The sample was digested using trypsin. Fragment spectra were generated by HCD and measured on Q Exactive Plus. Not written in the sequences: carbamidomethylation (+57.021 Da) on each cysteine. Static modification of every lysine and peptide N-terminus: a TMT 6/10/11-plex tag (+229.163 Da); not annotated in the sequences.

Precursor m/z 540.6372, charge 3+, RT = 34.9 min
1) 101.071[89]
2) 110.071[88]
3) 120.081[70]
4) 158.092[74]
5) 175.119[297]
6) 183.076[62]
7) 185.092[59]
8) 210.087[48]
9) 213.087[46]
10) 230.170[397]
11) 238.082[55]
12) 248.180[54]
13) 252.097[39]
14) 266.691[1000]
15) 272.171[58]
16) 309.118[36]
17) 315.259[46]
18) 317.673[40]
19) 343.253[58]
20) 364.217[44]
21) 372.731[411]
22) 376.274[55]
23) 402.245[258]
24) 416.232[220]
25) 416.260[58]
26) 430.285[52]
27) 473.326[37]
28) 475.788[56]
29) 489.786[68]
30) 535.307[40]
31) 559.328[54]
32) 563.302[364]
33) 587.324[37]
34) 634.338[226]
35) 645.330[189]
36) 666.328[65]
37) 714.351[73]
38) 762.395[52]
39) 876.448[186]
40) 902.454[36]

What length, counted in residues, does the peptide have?
A total of 10 residues.

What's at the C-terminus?
Arginine, written R.

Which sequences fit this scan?
1. LSETTDPDKR | very high

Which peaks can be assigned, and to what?
y1 at 175.119, y2++ at 266.691, y4++ at 372.731, b1 at 343.253, b2 at 430.285, b3 at 559.328, b6 at 876.448, y1-NH3 at 158.092, y4-NH3++ at 364.217, a1 at 315.259, int. DP-CO at 185.092, int. DP at 213.087, cleaved tag at 230.170

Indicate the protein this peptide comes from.
Cysteine--tRNA ligase, cytoplasmic (Cars1, Q9ER72), residues 223 to 232.